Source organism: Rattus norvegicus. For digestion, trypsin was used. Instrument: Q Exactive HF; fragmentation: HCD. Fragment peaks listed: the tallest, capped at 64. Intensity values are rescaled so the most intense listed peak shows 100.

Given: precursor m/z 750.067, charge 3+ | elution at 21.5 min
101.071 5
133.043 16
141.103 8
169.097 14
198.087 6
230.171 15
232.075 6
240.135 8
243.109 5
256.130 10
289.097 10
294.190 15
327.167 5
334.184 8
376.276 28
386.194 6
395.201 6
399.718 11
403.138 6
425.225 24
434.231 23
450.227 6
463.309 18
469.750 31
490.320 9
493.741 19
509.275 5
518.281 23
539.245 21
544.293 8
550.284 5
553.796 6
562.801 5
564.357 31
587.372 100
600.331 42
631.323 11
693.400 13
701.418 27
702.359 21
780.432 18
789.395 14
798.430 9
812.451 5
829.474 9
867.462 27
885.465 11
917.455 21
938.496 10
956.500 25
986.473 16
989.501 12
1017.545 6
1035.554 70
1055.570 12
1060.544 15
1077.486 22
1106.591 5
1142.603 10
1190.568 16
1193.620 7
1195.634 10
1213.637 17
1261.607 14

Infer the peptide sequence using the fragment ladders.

The precursor appears at m/z 750.067 with charge 3+; its neutral mass is 2247.179 Da.

From the C-terminus, the y series, with water plus one proton (19.018) as its origin:
y1 376.276: +357.258 = K(+229.16)
y2 463.309: +87.033 = S
y3 564.357: +101.048 = T
y4 693.400: +129.043 = E
y5 780.432: +87.032 = S
y6 867.462: +87.030 = S
y7 938.496: +71.034 = A
y8 1035.554: +97.058 = P
y9 1106.591: +71.037 = A
y10 1193.620: +87.029 = S
Final y -> MH+: 1054.57 = an open gap

Starting from a proton (1.007), the b series reads from the N-terminus:
b ion 600.331: +599.324 = an open gap
b ion 798.430: +198.099 = perhaps P + T (order unknown)
b ion 885.465: +87.035 = S
b ion 956.500: +71.035 = A
b ion 1055.570: +99.070 = V
b ion 1142.603: +87.033 = S
b ion 1213.637: +71.034 = A

Reading, N- to C-terminus: <599.324><198.099>SAVSAPASSETSK[TMT6plex] (unresolved stretches are given as masses).

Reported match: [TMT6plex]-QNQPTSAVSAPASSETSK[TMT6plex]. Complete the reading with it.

[TMT6plex]-QNQ accounts for the 599.324 gap (calc. 599.323).
PT accounts for the 198.099 gap (calc. 198.100).
The whole peptide comes to 2247.175 Da, against 2247.179 measured.

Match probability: 99%
Assigned peaks:
Imm-Q	101.071
internal-AP-CO	141.103
internal-AP	169.097
tag ion	230.171
internal-APA	240.135
internal-NQ	243.109
internal-SAP	256.130
internal-QPT	327.167
y1	376.276
y6-H2O²⁺	425.225
y6²⁺	434.231
y2	463.309
y7²⁺	469.750
y8-H2O²⁺	509.275
y8²⁺	518.281
y9²⁺	553.796
y3	564.357
b3	600.331
y4	693.400
y5	780.432
b5	798.430
y6	867.462
b6	885.465
y7	938.496
b7	956.500
y8-H2O	1017.545
y8	1035.554
b8	1055.570
y9	1106.591
b9	1142.603
y10	1193.620
b10-H2O	1195.634
b10	1213.637
Probable second peptide in the scan: [TMT6plex]-NEASASQC[Carbamidomethyl]IAC[Carbamidomethyl]QNPNK[TMT6plex] (3+), giving y2 490.320, b3 544.293, y3 587.372, b4 631.323, y4 701.418, b5 702.359, b6 789.395, y5 829.474, b7 917.455, y6 989.501, y7 1060.544, b8 1077.486, b9 1190.568, b10 1261.607